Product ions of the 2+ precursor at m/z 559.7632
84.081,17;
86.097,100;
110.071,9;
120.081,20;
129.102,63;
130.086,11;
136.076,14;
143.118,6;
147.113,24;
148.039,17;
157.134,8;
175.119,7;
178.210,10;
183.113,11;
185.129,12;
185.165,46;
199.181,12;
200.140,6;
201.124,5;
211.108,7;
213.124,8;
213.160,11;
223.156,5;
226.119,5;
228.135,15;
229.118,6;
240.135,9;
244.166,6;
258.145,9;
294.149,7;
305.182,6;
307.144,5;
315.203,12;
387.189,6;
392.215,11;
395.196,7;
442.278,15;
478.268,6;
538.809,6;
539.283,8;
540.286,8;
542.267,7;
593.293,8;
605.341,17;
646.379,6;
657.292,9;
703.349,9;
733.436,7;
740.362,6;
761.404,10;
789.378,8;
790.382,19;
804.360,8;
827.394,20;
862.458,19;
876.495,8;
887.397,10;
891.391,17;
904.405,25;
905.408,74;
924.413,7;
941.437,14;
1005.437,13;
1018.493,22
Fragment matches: 84.081: imm(K-NH3); 86.097: imm(L/I); 120.081: imm(F); 129.102: y1-H2O; 130.086: y1-NH3; 147.113: y1; 200.140: a2; 211.108: b2-NH3; 228.135: b2; 294.149: y2; 395.196: y3; 478.268: y4-CH4SO; 542.267: y4; 593.293: y5-CH4SO; 657.292: y5; 740.362: y6-CH4SO; 804.360: y6; 827.394: y7-CH4SO; 891.391: y7; 941.437: y8-CH4SO; 1005.437: y8
Top candidate: INSFDFTM(ox)K
Confidence: 99%
Calculated monoisotopic mass: 1117.5114 Da
Mass error: +0.4 ppm
Explained intensity: 42%
Backbone bonds with an ion: 8 of 8
Order not fixed by the main ion series: none

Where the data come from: Sample origin: Borreliella burgdorferi. Sample conditions: run type: fraction series; strain: B31-5A4; extract: total proteome, high pH reversed-phase fractionation; fraction: fraction 5.